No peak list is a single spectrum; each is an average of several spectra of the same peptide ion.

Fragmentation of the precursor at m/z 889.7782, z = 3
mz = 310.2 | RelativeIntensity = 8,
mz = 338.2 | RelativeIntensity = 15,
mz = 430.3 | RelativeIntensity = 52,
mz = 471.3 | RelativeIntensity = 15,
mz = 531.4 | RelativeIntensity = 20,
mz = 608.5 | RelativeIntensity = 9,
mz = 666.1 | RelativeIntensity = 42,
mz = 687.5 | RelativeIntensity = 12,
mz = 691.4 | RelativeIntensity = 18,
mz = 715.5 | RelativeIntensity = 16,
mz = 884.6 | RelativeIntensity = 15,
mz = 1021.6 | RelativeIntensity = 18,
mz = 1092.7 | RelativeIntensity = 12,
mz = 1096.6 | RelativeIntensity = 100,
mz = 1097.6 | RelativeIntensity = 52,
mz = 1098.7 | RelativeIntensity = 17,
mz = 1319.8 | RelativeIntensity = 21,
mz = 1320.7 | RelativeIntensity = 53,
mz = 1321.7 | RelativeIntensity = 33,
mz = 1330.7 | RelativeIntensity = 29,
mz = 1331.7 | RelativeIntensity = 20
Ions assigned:
338.2  b3-17
430.3  y4
531.4  y5
666.1  y13^2+
687.5  b6-17
715.5  y7
1092.7  y20^2+
1096.6  y11
1097.6  y11 iso1
1319.8  b11-18
1320.7  b11-17
1321.7  b11-17 iso1
1330.7  y13
1331.7  y13 iso1
Candidate sequences:
- QLLEYGYFHADPHPGNILATPEGK: 90%
Modifications: none
Calculated monoisotopic mass: 2666.3129 Da
Intensity explained: 83%
Bonds covered: 6 of 23

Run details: The sample under study is from Zea mays. Tandem mass spectra were obtained by HCD. Low-resolution MS/MS; allow 0.5 m/z on fragment masses.